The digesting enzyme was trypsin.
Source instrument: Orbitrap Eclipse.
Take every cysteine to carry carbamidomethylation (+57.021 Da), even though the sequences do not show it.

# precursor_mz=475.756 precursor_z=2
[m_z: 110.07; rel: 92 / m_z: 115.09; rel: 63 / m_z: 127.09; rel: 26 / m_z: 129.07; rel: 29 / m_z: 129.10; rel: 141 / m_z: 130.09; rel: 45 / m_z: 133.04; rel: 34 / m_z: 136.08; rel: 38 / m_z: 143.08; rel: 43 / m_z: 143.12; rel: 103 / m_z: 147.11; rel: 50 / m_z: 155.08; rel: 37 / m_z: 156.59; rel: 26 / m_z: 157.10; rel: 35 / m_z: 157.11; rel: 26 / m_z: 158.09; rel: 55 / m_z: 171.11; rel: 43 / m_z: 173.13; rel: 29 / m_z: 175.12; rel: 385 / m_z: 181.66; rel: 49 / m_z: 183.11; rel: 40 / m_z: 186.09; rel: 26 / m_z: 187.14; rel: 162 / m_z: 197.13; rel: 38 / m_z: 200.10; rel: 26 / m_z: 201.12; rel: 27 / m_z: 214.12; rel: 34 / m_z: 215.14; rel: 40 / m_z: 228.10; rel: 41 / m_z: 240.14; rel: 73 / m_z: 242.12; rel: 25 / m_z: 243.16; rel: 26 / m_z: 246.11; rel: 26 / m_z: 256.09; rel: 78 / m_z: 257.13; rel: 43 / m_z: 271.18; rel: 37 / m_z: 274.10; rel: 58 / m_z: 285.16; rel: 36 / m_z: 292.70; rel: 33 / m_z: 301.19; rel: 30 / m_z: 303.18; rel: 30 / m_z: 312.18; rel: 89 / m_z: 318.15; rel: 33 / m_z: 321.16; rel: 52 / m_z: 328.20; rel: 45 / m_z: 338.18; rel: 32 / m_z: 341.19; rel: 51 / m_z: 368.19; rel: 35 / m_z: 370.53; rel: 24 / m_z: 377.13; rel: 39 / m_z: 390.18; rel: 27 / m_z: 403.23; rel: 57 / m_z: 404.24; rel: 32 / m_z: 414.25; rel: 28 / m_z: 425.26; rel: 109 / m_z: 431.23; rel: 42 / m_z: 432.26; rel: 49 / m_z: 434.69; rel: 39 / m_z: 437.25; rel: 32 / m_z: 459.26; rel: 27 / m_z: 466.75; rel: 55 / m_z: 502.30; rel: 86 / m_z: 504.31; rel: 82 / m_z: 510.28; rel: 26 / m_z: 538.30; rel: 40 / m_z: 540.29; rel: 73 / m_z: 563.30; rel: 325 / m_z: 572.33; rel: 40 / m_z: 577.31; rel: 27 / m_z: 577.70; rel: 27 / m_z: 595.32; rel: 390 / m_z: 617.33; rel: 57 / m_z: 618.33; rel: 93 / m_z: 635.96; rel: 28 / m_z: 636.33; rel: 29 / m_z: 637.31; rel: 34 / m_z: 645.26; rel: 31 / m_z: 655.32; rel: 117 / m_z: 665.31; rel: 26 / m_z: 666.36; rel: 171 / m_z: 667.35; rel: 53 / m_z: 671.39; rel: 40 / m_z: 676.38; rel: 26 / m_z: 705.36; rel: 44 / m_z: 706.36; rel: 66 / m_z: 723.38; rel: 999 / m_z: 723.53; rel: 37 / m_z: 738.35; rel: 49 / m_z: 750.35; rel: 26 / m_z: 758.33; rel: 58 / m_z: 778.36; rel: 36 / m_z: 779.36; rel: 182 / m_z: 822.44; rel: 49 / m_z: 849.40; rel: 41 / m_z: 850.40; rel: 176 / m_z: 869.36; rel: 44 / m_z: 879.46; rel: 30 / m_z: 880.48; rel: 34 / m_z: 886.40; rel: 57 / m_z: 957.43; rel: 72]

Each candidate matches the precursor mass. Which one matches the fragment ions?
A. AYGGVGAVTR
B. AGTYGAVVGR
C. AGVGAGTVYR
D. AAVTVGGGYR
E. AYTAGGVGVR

C, sequence AGVGAGTVYR. For the b and y ions, the match counts are 2 for A, 4 for B, 11 for C, 4 for D and 2 for E.

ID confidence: high
What each peak is: 129.07 b2, 136.08 imm. Y, 157.11 y1-H2O, 158.09 y1-NH3, 175.12 y1, 186.09 internal GAG, 214.12 internal GVG, 285.16 b4, 321.16 y2-NH3, 338.18 y2, 431.23 y9-H2O(2+), 437.25 y3, 466.75 p-H2O(2+), 538.30 y4, 577.31 y5-H2O, 595.32 y5, 666.36 y6, 705.36 y7-H2O, 706.36 y7-NH3, 723.38 y7, 822.44 y8, 879.46 y9